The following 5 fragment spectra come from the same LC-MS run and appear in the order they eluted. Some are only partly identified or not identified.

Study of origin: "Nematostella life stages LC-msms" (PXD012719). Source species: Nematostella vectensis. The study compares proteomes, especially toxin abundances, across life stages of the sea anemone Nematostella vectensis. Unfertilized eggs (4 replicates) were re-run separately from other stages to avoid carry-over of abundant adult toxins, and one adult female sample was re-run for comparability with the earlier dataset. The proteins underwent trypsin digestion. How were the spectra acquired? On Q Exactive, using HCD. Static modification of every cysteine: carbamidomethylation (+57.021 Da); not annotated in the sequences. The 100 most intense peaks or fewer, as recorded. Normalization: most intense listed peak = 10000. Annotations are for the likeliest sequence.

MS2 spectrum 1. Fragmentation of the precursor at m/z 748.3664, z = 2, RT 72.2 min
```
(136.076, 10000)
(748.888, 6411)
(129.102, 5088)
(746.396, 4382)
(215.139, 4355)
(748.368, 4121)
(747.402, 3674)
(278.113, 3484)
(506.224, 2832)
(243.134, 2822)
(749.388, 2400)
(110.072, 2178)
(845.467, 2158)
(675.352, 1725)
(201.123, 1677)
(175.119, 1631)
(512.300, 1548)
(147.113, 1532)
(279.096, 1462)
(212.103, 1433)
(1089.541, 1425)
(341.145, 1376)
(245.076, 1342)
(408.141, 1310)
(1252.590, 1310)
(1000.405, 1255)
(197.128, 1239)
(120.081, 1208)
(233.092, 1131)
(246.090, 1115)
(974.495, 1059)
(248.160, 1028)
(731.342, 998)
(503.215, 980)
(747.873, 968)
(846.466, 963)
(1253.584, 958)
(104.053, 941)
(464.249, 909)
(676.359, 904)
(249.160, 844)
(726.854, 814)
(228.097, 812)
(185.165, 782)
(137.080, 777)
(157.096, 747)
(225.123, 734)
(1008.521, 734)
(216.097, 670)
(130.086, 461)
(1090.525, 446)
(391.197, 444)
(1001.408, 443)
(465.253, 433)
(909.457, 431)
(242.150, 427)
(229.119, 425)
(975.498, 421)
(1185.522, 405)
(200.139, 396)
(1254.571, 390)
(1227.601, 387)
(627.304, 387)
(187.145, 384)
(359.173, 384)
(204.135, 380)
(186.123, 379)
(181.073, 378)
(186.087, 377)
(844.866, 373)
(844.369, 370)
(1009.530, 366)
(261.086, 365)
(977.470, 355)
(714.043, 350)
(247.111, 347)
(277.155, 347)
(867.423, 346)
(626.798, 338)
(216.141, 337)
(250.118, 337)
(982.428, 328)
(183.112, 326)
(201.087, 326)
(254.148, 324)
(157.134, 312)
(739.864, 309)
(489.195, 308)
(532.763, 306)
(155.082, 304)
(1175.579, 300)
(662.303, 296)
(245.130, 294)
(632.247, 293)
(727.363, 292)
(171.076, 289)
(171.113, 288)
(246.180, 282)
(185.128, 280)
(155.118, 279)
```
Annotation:
- y1 +R, 175.119
- y4 +SHI, 512.300
- y5 +Y, 675.352
- y6 +A, 746.396
- y7 +V, 845.467
- y8 +E, 974.495
- y9 +D, 1089.541
- y10 +Y, 1252.590
- y10^2, 626.798
- b2 +EL, 243.134
- b2-H2O, 225.123
- b4-H2O, 503.215
- b5-H2O, 632.247
- a2, 215.139
- int VA, 171.113
- int EV-CO, 201.123
- int EV, 229.119
- int DE, 245.076
- int LY-CO, 249.160
- int LY, 277.155
- int YD, 279.096
- int YDE, 408.141
- imm H, 110.072
- imm Y, 136.076
- imm Y 13C, 137.080
- a2 13C, 216.141
- y10^2 13C, 627.304
- y5 13C, 676.359
- y6 13C, 747.402
- y7 13C, 846.466
- y8 13C, 975.498
- y10 13C, 1253.584
Plausible peptides:
#1 ELYDEVAYSHIR selected as M+1 99%

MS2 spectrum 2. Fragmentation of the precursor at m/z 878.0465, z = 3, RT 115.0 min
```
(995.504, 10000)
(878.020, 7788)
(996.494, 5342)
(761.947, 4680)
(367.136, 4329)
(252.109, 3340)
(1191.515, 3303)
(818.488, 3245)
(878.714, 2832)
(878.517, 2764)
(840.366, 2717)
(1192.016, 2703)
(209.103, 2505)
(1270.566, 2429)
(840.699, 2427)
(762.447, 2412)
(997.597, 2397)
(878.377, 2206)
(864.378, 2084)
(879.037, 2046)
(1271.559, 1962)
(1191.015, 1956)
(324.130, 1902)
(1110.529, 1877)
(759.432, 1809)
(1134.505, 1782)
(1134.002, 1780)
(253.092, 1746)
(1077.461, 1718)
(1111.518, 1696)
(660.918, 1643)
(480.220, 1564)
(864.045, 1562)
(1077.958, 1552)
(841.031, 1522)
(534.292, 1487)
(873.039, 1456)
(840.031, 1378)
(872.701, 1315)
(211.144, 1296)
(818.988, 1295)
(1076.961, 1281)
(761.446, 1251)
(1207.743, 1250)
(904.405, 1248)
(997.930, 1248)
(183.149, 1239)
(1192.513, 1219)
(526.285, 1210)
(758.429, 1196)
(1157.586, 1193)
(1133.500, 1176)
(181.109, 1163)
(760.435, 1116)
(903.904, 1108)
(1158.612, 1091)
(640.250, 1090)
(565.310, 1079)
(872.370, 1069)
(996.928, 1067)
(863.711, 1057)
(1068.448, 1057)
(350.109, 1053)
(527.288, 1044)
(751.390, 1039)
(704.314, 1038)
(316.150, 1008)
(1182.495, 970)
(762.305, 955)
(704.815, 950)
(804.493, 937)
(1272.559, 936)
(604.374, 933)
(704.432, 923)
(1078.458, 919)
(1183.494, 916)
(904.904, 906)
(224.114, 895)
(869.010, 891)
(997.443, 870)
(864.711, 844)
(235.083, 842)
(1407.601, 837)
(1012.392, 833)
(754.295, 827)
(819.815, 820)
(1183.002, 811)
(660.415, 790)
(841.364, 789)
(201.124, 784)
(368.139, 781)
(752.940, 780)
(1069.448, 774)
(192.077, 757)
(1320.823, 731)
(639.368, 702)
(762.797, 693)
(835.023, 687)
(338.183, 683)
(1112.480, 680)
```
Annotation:
- y2 +YR, 338.183
- y4 +NL, 565.310
- y5 +W, 751.390
- y7 +PF, 995.504
- y8 +D, 1110.529
- y9 +C, 1270.566
- y10^2 +H, 704.314
- y14^2, 903.904
- y16^2 +CW, 1076.961
- y17^2 +L, 1133.500
- y18^2 +D, 1191.015
- y19^3 +H, 840.031
- b2 +[Carbamyl]-AH, 252.109
- b3 +D, 367.136
- b4 +L, 480.220
- b5 +C, 640.250
- b8 +WGE, 1012.392
- y16-NH3^2, 1068.448
- y18-NH3^2, 1182.495
- a2, 224.114
- p-NH3^3, 872.370
- b3 13C, 368.139
- y10^2 13C, 704.815
- y19^3 13C, 840.366
- y19^3 13C2, 840.699
- y19^3 13C3, 841.031
- p-NH3^3 13C, 872.701
- p-NH3^3 13C2, 873.039
- y14^2 13C, 904.405
- y14^2 13C2, 904.904
- y16^2 13C, 1077.461
- y16^2 13C2, 1077.958
- y16^2 13C3, 1078.458
- y17^2 13C, 1134.002
- y17^2 13C2, 1134.505
- y18-NH3^2 13C, 1183.002
- y18-NH3^2 13C2, 1183.494
- y18^2 13C, 1191.515
- y18^2 13C2, 1192.016
- y18^2 13C3, 1192.513
- y9 13C, 1271.559
- y9 13C2, 1272.559
Plausible peptides:
#1 [Carbamyl]-AHDLCWGEVNHCDPFWNLYR 85%
#2 something else 15%

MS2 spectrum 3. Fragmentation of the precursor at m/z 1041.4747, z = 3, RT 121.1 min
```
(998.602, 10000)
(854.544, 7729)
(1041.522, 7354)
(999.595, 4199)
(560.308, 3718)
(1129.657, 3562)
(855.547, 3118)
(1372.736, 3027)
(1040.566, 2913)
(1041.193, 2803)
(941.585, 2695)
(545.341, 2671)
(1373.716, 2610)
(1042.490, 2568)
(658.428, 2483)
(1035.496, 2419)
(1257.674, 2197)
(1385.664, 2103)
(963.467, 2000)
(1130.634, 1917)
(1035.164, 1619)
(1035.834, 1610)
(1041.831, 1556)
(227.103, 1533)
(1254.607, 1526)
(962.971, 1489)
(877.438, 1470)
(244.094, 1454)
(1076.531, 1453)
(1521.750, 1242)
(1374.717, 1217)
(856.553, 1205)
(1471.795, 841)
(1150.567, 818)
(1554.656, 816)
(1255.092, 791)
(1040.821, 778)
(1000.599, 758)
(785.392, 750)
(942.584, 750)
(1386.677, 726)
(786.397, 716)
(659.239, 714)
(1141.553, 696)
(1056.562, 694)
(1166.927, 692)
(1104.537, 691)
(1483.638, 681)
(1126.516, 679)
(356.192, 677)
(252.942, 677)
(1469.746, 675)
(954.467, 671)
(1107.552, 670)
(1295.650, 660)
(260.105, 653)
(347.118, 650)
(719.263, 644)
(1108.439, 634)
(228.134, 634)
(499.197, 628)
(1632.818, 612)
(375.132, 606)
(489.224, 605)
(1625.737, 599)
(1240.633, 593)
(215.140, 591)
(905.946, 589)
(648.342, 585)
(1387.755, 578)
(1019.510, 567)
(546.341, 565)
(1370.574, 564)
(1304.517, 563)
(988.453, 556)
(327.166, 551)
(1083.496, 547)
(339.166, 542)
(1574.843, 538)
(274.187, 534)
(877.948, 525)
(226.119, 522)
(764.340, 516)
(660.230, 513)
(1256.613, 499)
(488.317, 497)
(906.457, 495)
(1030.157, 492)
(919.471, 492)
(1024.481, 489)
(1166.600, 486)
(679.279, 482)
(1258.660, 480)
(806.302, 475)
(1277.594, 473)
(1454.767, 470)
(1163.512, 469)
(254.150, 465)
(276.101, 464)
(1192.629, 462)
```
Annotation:
- y2 +VR, 274.187
- y4 +TI, 488.317
- y5 +G, 545.341
- y6 +L, 658.428
- y8 +PV, 854.544
- y9 +S, 941.585
- y10 +G, 998.602
- y11 +M, 1129.657
- y12 +Q, 1257.674
- y13 +D, 1372.736
- y14 +V, 1471.795
- b2 +QV, 228.134
- b3 +Q, 356.192
- b5 +CY, 679.279
- b11, 1304.517
- y14-NH3, 1454.767
- b3-NH3, 339.166
- b4-NH3, 499.197
- b7-NH3, 806.302
- int TI, 215.140
- int DQ, 244.094
- int CV, 260.105
- int MGS, 276.101
- int CW, 347.118
- int CVD, 375.132
- y5 13C, 546.341
- y8 13C, 855.547
- y8 13C2, 856.553
- y9 13C, 942.584
Plausible peptides:
#1 QVQCYGSTGYCWCVDQMGSPVLGTIVR selected as M+1 99%

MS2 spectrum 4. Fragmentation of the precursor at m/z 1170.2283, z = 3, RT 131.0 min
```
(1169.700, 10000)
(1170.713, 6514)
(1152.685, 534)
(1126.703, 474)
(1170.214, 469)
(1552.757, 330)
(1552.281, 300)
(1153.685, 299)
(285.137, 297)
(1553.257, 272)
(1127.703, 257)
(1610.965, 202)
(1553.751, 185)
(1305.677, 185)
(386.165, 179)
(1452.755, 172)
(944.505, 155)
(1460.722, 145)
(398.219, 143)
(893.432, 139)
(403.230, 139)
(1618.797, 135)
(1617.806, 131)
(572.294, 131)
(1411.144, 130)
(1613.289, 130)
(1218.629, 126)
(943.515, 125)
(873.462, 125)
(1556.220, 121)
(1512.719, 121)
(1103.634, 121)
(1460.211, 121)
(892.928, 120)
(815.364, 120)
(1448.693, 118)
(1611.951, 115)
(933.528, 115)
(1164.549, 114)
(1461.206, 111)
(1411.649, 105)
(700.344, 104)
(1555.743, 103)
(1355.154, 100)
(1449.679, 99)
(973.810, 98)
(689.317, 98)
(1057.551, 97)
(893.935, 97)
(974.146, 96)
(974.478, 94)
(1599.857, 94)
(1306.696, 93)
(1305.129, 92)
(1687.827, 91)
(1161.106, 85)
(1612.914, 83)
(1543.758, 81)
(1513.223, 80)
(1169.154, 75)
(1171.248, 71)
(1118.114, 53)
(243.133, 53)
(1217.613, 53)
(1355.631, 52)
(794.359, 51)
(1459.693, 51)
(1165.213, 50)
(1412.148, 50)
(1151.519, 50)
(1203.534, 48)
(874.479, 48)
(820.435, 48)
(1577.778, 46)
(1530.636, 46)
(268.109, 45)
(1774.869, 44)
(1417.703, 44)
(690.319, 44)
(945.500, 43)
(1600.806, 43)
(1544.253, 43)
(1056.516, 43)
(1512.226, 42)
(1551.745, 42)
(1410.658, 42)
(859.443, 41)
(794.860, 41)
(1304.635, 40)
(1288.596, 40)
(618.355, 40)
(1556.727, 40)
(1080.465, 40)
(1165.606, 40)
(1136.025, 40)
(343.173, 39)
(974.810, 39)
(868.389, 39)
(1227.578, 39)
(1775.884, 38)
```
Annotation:
- y26^2, 1512.226
- y27^2 +S, 1555.743
- b2 +FH, 285.137
- b3 +L, 398.219
- b4^2 +S, 243.133
- y26^2 13C, 1512.719
- y26^2 13C2, 1513.223
Plausible peptides:
#1 FHLSPITDLVDFRGNDLFPDEEVTWGCEAK selected as M+1 50%
#2 something else 50%

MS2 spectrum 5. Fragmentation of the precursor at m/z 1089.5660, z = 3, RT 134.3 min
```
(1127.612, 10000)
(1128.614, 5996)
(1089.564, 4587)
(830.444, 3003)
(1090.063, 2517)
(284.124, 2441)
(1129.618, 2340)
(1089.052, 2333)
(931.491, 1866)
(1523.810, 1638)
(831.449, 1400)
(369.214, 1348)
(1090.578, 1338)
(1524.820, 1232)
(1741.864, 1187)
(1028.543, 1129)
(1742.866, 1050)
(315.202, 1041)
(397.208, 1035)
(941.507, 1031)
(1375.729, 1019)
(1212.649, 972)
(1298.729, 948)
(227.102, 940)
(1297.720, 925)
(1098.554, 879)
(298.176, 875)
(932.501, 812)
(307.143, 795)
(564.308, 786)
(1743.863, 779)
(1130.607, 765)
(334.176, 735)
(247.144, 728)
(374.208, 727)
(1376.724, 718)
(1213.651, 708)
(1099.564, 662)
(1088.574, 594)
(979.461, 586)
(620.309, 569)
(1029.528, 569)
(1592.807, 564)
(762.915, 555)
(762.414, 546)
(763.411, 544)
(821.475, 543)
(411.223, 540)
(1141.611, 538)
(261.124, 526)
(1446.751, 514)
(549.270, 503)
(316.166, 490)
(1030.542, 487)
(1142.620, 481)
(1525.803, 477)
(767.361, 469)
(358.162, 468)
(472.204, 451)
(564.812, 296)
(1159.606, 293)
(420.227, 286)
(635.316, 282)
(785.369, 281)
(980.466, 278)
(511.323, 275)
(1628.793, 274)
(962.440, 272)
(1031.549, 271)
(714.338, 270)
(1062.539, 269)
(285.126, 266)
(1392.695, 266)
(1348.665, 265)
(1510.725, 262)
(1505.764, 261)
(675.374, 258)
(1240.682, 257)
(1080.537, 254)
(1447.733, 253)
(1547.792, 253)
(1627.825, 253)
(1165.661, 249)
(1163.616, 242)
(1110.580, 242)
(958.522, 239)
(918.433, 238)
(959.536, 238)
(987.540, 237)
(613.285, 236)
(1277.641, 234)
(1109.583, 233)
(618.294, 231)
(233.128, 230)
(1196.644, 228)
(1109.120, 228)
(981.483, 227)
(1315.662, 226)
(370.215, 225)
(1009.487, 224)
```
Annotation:
- y2 +CK, 307.143
- y3 +L, 420.227
- y4 +E, 549.270
- y5 +A, 620.309
- y7 +PL, 830.444
- y8 +T, 931.491
- y10 +PV, 1127.612
- y10^2, 564.308
- y11 +L, 1240.682
- y12 +G, 1297.720
- y14 +PE, 1523.810
- y14^2, 762.414
- b2 +VF, 247.144
- b3 +S, 334.176
- b9, 979.461
- b14, 1627.825
- b15 +N, 1741.864
- y10-NH3, 1110.580
- b3-H2O, 316.166
- b9-NH3, 962.440
- int PE, 227.102
- int PY-CO, 233.128
- int PY, 261.124
- int PEG, 284.124
- int PVT, 298.176
- int PYL, 374.208
- int PEGL, 397.208
- int PLAE, 411.223
- int PYLFN, 635.316
- int PEG 13C, 285.126
- y10^2 13C, 564.812
- y14^2 13C, 762.915
- y14^2 13C2, 763.411
- y7 13C, 831.449
- y8 13C, 932.501
- b9 13C, 980.466
- y10 13C, 1128.614
- y10 13C2, 1129.618
- y12 13C, 1298.729
- y14 13C, 1524.820
- b15 13C, 1742.866
- b15 13C2, 1743.863
Plausible peptides:
#1 VFSMNTGELKPYLFNPEGLPVTPLAELCK selected as M+2 98%